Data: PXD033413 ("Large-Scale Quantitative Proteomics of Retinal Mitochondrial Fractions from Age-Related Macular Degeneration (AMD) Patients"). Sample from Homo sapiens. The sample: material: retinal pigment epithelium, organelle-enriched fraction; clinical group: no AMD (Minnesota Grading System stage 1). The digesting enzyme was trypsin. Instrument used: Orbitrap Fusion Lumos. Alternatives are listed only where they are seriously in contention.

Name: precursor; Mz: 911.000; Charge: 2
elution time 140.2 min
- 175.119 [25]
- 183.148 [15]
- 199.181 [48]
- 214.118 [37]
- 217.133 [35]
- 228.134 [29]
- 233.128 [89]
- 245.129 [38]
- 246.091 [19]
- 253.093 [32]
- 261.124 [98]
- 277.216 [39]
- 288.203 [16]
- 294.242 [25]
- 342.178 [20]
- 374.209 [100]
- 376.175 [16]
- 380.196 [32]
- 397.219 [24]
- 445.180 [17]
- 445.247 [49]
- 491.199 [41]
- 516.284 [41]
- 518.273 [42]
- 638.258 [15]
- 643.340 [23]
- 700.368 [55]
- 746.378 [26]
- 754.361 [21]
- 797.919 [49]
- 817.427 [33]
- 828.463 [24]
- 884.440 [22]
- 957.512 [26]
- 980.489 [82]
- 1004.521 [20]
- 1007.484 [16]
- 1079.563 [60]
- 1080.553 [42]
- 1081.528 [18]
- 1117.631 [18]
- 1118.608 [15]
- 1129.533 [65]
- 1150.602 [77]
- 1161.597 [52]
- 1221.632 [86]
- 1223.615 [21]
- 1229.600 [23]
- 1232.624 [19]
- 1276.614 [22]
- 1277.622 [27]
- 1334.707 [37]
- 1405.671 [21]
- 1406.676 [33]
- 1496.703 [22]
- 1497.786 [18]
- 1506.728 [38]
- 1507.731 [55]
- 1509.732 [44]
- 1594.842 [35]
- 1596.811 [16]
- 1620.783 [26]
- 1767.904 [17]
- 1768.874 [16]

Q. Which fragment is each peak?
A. 518.273 is y4, 746.378 is y6 +LD, 817.427 is y7 +A, 980.489 is y8 +Y, 1079.563 is y9 +V, 1150.602 is y10 +A, 1221.632 is y11 +A, 1334.707 is y12 +L, 1497.786 is y13 +Y, 1594.842 is y14 +P, 797.919 is y14 2+, 199.181 is a2, 374.209 is int LPY, 445.247 is int PYLA, 516.284 is int PYLAA

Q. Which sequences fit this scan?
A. LLPYLAAVYALDHFSK (prob. 99%)

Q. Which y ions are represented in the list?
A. y4, y6, y7, y8, y9, y10, y11, y12, y13 and y14.